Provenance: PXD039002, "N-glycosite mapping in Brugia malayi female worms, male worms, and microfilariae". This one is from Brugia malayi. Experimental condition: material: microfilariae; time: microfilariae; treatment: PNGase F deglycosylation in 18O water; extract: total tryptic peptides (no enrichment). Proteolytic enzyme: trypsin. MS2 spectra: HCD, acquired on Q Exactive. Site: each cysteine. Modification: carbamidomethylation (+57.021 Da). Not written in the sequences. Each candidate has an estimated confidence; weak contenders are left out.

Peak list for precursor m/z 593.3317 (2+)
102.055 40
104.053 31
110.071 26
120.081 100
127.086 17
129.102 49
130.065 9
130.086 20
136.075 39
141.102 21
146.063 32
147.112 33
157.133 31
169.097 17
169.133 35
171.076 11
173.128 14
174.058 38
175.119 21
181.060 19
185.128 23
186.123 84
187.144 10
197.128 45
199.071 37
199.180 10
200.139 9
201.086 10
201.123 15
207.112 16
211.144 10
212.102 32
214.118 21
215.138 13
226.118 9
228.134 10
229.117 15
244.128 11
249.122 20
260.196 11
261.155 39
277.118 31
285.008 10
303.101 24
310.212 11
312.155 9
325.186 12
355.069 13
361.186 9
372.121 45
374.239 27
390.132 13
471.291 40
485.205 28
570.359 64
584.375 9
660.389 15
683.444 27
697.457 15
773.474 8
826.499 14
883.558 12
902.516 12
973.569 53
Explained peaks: 102.055 = E immonium; 104.053 = M immonium; 129.102 = y1-H2O; 130.086 = y1-NH3; 146.063 = a1; 147.112 = y1; 174.058 = b1; 244.128 = y2-NH3; 261.155 = y2; 303.101 = b2; 310.212 = internal-IPV; 372.121 = b3-H2O; 374.239 = y3; 390.132 = b3; 485.205 = b4-H2O; 570.359 = y5; 683.444 = y6; 883.558 = y8
Potential peptides:
1. [+42.0106]-MESLIPVINK (0.99)
Molecular formula: C53H92N12O16S; Mass error: +1.1 ppm; Intensity explained: 35%
Likely also present: NVFEILPNLK (2+, m/z 593.84): 214.118 = b2; 260.196 = y2; 361.186 = b3; 471.291 = y4; 584.375 = y5; 697.457 = y6; 826.499 = y7; 973.569 = y8